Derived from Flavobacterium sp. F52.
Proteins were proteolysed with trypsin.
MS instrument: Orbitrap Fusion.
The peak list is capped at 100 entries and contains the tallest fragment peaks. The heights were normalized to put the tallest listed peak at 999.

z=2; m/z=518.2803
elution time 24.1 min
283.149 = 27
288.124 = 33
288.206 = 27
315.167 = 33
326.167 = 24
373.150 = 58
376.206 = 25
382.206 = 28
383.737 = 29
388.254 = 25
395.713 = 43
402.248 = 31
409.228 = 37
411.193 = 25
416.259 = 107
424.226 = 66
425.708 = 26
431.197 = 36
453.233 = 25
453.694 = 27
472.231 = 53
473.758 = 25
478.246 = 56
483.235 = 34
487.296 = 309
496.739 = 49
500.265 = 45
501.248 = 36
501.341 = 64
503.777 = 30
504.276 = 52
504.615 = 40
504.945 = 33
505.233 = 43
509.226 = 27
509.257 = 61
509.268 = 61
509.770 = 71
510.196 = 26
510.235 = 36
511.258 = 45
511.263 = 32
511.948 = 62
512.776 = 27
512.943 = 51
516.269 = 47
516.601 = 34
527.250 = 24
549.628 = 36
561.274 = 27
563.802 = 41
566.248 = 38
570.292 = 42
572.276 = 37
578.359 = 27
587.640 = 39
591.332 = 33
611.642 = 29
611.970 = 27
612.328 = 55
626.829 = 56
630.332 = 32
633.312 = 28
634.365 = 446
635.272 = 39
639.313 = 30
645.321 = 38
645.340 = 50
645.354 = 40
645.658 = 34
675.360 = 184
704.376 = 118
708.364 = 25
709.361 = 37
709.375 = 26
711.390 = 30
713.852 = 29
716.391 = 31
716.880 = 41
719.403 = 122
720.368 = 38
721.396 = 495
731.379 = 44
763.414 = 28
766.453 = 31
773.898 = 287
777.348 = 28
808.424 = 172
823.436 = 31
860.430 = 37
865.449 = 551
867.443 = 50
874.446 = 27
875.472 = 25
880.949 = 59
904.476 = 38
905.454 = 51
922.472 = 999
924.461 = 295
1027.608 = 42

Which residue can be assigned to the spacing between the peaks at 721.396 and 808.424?
A residue mass of 87.032, that of serine (S), matches the observed gap of 87.028.

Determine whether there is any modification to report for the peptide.
No modifications to list.

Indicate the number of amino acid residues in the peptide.
Length: 10 residues.

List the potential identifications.
* LGGSSFAQIR, probability 0.99

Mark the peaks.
{"b4": 315.167, "y7-H2O++": 395.713, "y3": 416.259, "y8-H2O++": 424.226, "y4": 487.296, "parent-NH3++": 509.770, "y5": 634.365, "y6-NH3": 704.376, "y6": 721.396, "y7": 808.424, "y8": 865.449, "y9": 922.472}

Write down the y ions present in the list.
y3, y4, y5, y6, y7, y8 and y9.

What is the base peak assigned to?
m/z 922.472 is due to y9, that is, the last 9 residues (GGSSFAQIR), charge 1+.